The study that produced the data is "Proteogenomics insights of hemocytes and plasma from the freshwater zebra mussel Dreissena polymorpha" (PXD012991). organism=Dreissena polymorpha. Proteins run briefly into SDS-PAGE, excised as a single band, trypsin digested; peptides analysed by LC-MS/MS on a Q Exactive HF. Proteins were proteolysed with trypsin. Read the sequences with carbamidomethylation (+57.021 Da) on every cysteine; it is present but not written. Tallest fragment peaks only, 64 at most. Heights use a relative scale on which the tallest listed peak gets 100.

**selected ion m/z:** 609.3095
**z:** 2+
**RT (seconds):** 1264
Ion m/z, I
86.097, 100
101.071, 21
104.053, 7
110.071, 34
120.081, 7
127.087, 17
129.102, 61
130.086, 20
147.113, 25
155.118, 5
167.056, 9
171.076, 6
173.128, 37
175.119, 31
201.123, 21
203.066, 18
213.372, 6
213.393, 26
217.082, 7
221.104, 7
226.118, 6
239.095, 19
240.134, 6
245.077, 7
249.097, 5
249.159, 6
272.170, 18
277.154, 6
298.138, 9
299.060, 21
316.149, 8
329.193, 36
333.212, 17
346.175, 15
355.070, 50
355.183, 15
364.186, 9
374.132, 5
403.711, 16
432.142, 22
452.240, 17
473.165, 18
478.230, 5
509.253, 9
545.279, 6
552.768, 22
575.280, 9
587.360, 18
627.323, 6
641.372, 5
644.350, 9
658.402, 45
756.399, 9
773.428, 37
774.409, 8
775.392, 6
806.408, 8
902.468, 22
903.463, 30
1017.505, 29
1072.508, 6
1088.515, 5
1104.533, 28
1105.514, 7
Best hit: LSDEDAGRLNK - 99%
Modifications: none; Chemical formula: C49H84N16O20; Bonds covered: 7 of 10; Precursor neutral mass: 1216.604 Da
Fragment matches:
ion	m/z
y1	147.113
y5	587.360
y6	658.402
y7	773.428
y8	902.468
y9	1017.505
y9++	509.253
y10	1104.533
y10++	552.768
b2	201.123
b3	316.149
y1-H2O	129.102
y1-NH3	130.086
y6-NH3	641.372
y7-NH3	756.399
b3-H2O	298.138
a2	173.128
L/I immonium	86.097